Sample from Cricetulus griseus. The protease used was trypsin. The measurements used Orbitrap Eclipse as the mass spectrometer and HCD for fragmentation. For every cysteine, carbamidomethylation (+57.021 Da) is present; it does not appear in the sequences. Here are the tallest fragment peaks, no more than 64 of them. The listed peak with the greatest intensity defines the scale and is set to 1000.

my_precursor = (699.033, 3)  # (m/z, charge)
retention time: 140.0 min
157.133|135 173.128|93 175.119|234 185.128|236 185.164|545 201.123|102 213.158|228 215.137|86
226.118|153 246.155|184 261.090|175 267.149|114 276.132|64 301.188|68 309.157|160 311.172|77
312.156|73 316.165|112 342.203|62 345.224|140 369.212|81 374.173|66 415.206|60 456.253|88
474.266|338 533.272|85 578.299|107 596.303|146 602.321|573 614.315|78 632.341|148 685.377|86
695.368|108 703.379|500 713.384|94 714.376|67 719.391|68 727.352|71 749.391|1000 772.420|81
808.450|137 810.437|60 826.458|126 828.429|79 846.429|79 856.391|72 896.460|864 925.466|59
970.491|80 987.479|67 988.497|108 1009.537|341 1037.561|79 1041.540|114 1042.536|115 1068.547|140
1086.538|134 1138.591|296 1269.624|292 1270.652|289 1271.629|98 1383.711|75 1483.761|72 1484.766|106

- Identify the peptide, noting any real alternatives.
  LVSSPQTIMELFFQEVAR (confidence 0.99)

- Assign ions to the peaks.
  175.119: y1 | 185.164: a2 | 213.158: b2 | 215.137: internal-TI | 226.118: internal-PQ | 246.155: y2 | 261.090: internal-ME | 276.132: internal-FQ | 345.224: y3 | 369.212: b4-18 | 374.173: internal-IME | 456.253: y4-18 | 474.266: y4 | 602.321: y5 | 695.368: b7-18 | 713.384: b7 | 749.391: y6 | 808.450: b8-18 | 826.458: b8 | 846.429: y14-17^2+ | 896.460: y7 | 1009.537: y8 | 1068.547: b10-18 | 1086.538: b10 | 1138.591: y9 | 1269.624: y10 | 1483.761: y12 | 1484.766: y12 isotope

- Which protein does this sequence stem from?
  Nuclear pore complex protein Nup160 (Nup160, A0A8C2MZK6), residues 781 to 798; the same sequence is also encoded elsewhere (other genes: 1).